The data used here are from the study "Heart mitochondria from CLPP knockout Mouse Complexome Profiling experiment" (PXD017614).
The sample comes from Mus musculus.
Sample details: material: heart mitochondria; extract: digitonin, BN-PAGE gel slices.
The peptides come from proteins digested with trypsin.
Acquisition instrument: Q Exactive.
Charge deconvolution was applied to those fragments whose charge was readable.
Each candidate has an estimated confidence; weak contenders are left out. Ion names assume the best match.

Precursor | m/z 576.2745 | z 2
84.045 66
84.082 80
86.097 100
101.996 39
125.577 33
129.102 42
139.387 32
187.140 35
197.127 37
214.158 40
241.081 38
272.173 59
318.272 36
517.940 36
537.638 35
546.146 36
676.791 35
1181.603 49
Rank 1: unknown
Neutral mass: 1150.534 Da